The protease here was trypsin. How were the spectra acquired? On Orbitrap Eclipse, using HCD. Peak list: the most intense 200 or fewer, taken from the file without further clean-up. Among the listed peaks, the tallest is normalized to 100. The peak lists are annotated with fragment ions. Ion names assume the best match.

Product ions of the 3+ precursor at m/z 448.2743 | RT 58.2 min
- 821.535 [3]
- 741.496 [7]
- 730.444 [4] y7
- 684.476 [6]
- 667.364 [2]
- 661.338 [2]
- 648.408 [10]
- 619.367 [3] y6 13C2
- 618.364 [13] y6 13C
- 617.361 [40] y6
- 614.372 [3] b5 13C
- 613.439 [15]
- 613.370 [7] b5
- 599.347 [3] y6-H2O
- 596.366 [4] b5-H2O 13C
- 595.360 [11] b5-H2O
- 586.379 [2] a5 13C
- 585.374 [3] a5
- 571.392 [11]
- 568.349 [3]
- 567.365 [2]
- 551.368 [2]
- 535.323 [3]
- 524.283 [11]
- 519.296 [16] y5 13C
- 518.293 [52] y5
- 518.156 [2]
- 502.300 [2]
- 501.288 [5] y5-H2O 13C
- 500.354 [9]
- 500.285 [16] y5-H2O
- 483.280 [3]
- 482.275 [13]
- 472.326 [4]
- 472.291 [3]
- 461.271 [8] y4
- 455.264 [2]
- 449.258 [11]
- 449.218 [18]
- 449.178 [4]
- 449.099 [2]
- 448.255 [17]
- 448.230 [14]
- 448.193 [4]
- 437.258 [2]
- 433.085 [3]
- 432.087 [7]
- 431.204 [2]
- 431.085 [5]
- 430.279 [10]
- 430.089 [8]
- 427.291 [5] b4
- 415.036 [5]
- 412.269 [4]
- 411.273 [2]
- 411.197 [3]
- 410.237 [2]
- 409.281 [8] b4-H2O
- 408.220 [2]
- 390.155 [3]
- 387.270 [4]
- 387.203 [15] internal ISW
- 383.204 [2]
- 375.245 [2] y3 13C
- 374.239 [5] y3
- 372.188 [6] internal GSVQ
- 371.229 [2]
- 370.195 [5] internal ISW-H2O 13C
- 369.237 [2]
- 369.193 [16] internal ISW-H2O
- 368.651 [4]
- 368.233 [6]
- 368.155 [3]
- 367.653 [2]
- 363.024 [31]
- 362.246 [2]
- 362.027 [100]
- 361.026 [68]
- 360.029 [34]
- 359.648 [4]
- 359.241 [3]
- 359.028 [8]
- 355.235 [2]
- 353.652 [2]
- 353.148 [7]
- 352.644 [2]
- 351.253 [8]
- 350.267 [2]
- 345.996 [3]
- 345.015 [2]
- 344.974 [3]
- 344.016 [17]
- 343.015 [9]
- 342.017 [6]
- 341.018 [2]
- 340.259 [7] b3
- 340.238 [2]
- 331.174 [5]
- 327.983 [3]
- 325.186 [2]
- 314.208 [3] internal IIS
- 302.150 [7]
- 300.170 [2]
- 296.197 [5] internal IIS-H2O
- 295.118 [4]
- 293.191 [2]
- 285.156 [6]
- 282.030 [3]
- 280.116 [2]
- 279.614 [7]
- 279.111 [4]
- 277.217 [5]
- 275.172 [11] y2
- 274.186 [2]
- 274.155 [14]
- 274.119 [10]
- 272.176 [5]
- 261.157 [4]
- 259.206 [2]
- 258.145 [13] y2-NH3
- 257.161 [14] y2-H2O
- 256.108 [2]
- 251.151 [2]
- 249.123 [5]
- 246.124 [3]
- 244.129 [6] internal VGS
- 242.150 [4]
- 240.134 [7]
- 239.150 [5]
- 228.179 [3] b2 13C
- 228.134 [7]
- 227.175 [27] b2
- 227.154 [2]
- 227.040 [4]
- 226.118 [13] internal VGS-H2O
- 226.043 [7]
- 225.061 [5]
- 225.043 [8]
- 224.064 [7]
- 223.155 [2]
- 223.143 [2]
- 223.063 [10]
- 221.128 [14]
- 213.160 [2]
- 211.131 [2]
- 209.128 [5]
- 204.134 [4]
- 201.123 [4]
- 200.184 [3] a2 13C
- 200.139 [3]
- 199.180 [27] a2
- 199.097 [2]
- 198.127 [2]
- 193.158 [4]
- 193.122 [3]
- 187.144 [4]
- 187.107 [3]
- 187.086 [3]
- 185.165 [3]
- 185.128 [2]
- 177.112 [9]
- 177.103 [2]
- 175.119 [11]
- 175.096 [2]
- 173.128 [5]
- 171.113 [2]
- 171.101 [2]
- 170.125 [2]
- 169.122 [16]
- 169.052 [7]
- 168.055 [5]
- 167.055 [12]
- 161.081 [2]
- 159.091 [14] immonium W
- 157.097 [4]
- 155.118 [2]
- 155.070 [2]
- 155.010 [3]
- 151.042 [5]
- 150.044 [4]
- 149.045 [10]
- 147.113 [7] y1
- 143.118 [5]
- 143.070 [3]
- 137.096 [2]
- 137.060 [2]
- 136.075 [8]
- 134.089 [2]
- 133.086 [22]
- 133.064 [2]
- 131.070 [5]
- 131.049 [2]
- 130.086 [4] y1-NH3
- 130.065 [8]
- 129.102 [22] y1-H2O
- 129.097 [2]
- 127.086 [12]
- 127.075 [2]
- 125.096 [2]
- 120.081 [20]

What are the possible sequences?
IIISWIVGSVQK
Certainty: high